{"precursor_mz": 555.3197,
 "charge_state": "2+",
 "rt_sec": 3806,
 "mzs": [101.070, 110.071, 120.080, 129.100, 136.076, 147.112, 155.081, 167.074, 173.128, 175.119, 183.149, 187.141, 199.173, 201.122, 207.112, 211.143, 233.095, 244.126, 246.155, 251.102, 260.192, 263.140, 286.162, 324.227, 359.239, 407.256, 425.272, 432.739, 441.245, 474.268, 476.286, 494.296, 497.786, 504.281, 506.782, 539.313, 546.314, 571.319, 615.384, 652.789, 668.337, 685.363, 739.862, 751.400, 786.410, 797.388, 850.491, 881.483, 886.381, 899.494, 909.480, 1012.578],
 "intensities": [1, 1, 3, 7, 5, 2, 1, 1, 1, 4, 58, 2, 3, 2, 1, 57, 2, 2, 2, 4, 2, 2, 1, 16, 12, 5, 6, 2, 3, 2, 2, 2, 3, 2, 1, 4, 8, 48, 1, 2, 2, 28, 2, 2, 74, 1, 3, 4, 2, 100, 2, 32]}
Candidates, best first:
- PLLTNPDLAR (99%)
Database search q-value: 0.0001 | Precursor neutral mass: 1108.625 Da
Fragment matches:
- y_1, 175.119
- a_2, 183.149
- b_2, 211.143
- y_2, 246.155
- y_5^2+, 286.162
- b_3, 324.227
- y_3, 359.239
- b_4, 425.272
- y_8-18^2+, 441.245
- y_4, 474.268
- y_9-18^2+, 497.786
- b_5, 539.313
- precursor-18^2+, 546.314
- y_5, 571.319
- y_6-17, 668.337
- y_6, 685.363
- b_7, 751.400
- y_7, 786.410
- y_8-18, 881.483
- y_8, 899.494
- y_9, 1012.578

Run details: Digest: trypsin. Acquired on LTQ Orbitrap Elite.